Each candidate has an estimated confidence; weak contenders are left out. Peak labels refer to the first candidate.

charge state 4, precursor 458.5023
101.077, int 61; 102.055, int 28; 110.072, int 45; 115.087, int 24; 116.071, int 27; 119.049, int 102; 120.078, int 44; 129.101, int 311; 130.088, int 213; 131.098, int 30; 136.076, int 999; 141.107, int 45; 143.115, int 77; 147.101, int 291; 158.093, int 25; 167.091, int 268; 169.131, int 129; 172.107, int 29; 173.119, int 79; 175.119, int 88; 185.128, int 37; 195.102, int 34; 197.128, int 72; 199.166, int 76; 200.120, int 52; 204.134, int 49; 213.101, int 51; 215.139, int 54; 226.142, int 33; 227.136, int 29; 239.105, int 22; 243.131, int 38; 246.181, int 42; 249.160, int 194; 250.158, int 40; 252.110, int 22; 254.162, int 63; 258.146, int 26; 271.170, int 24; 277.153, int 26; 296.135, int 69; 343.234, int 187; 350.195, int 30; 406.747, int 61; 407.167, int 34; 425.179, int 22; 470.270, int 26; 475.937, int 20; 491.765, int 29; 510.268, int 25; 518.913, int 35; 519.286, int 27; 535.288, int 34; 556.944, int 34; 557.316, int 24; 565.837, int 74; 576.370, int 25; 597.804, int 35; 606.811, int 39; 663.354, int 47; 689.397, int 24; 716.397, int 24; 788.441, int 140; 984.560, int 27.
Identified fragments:
- y2, 246.181
- y3, 343.234
- y10 2+, 565.837
- y12 3+, 475.937
- b2, 277.153
- y1-H2O, 129.101
- y1-NH3, 130.088
- a2, 249.160
- internal-ETH[Carbamidomethyl]-H2O, 407.167
- internal-ETH[Carbamidomethyl], 425.179
- internal-PPKPD, 535.288
- E immonium, 102.055
- H immonium, 110.072
- Y immonium, 136.076
First choice: YLETH[Carbamidomethyl]PRPPKPDPVK [very low]; [Carbamidomethyl]-YLETHPRPPKPDPVK [very low]
Measured neutral mass: 1829.980 Da

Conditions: The sample derives from Homo sapiens. Conditions of this sample: strain: U2OS; material: cells; genotype: stable expression of 3xFlag-tagged C3orf33; treatment: anti-Flag affinity purification; medium: DMEM high glucose with 10% FBS; extract: anti-Flag bead eluate (3xFlag peptide competition). Cleavage enzyme: trypsin. The experiment used Q Exactive as its mass spectrometer.